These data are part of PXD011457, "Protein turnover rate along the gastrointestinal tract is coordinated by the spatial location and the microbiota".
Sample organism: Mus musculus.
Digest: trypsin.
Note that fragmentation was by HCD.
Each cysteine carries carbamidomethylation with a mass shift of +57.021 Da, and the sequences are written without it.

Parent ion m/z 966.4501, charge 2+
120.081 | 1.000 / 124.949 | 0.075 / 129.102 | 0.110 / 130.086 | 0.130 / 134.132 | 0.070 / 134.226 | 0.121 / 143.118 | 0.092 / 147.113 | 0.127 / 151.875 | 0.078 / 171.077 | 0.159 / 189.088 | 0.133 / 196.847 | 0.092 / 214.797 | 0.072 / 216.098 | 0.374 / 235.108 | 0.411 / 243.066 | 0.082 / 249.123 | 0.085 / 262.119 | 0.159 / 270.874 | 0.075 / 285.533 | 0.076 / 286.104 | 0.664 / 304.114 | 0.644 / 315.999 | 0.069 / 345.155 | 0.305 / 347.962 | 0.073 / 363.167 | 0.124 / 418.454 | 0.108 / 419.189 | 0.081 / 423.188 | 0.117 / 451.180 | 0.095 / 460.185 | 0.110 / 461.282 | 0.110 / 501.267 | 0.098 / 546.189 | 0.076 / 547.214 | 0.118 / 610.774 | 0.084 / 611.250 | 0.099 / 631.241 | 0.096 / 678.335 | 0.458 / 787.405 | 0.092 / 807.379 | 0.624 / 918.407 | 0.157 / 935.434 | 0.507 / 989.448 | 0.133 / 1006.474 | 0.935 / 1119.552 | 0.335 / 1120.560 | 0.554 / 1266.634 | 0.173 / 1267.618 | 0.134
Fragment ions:
imm(F)	120.08
y9	1006.47
b3-H2O	286.10
b3	304.11
y7	807.38
y8	935.43
y6	678.34
NT internal	216.10
y10	1119.55
FNT-H2O internal	345.16
y11	1266.63
b2-H2O	171.08
FN internal	262.12
y8-NH3	918.41
y9-NH3	989.45
b2	189.09
y1-NH3	130.09
y1	147.11
FNT internal	363.17
b5-H2O	547.21
a4	423.19
y4	461.28
y1-H2O	129.10
b4	451.18
TF internal	249.12
Possible sequences:
- TSDFNTFLAQEGCTRGK	almost certain
PTMs: only the fixed ones
Precursor error: +0.7 ppm
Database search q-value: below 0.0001
Organism: Mus musculus
Order not shown by the fragments: T1-S2, N5-T6, G12-C13, T14-G16